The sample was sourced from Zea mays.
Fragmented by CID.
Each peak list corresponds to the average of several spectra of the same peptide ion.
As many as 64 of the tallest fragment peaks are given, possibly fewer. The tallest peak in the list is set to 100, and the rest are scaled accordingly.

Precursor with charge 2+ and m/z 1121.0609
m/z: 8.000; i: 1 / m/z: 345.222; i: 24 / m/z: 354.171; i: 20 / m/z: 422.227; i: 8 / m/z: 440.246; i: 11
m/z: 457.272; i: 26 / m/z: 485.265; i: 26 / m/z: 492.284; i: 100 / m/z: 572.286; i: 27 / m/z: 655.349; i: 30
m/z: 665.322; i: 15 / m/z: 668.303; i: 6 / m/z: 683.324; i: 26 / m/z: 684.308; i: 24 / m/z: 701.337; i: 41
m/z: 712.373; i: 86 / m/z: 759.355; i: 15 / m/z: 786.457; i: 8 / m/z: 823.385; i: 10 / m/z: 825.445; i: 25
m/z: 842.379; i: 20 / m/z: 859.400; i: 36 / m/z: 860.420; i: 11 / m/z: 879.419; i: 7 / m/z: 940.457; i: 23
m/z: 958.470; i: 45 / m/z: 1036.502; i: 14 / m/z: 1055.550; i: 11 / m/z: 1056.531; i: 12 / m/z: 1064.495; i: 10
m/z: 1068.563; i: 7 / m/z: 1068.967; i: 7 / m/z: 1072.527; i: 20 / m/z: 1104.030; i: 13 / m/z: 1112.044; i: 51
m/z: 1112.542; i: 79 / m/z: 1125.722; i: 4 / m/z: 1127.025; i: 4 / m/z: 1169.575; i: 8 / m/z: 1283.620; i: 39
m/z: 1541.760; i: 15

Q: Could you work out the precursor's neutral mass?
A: That works out to 2240.107 Da: (m/z − 1.00728) × 2.

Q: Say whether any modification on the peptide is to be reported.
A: No, nothing to report.

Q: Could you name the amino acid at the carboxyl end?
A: Residue: arginine (R).

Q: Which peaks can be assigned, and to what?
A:
ion	m/z
y3	345.222
b4-H2O	354.171
a5	457.272
b5	485.265
y4	492.284
b6	572.286
y5	655.349
b7-H2O	683.324
b7-NH3	684.308
b7	701.337
y6	712.373
y7	825.445
b9-NH3	842.379
b9	859.400
b10-H2O	940.457
b10	958.470
y9	1055.550
y20++	1064.495
b11	1072.527
precursor-H2O++	1112.044
precursor-NH3++	1112.542
y10	1169.575
y11	1283.620

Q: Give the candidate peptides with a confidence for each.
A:
* LGNSISEGTVNNETLGYFIGR (99%)

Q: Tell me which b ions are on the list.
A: b5, b6, b7, b9, b10 and b11.